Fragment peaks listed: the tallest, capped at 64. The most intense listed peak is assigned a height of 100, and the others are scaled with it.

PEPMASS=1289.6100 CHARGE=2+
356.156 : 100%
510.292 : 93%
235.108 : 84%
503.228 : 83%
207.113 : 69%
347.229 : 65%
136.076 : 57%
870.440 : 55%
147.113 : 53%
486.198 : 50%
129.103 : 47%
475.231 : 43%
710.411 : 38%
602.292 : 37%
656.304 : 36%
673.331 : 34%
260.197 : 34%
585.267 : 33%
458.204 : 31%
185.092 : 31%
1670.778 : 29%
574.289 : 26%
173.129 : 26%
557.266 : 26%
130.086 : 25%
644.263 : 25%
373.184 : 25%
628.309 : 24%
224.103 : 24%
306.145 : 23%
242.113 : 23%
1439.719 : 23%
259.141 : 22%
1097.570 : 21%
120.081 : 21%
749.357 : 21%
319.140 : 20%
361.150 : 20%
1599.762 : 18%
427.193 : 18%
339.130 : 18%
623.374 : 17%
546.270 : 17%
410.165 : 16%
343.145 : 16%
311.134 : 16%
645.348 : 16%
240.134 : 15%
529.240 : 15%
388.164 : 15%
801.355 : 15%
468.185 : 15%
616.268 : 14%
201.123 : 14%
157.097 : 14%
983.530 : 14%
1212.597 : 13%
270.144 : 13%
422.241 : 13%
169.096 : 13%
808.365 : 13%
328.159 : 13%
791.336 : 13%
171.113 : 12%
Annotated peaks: 147.113: y1 +K, 260.197: y2 +L, 347.229: y3 +S, 510.292: y4 +Y, 623.374: y5 +I, 710.411: y6 +S, 870.440: y7 +C(cam), 983.530: y8 +I, 1097.570: y9 +N, 1212.597: y10 +D, 1439.719: y13 +GGL, 1599.762: y14 +C(cam), 1670.778: y15 +A, 235.108: b2 +AY, 306.145: b3 +A, 808.365: b8, 129.103: y1-H2O, 130.086: y1-NH3, 529.240: b6-H2O, 644.263: b7-NH3, 791.336: b8-NH3, 207.113: a2, 157.097: PS-CO internal, 169.096: AP internal, 171.113: VA internal, 173.129: SI-CO internal, 185.092: PS internal, 201.123: SI internal, 224.103: PSG-H2O internal, 242.113: PSG internal, 319.140: GNF internal, 356.156: PSGN internal, 388.164: NIC(cam) internal, 503.228: PSGNF internal, 602.292: PSGNFV internal, 120.081: F immonium, 136.076: Y immonium
Possible identities:
1. AYAPSGNFVAC(cam)GGLDNIC(cam)SIYSLK at M+1 (90%)
Mods: carbamidomethylation on C11 and carbamidomethylation on C18; Explained intensity: 68%; Backbone bonds with an ion: 16 of 23; From protein: Guanine nucleotide-binding protein G(I)/G(S)/G(T) subunit beta-2 (GNB2, P62879); Taxon: Homo sapiens

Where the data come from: Sample: Homo sapiens. These are HCD spectra.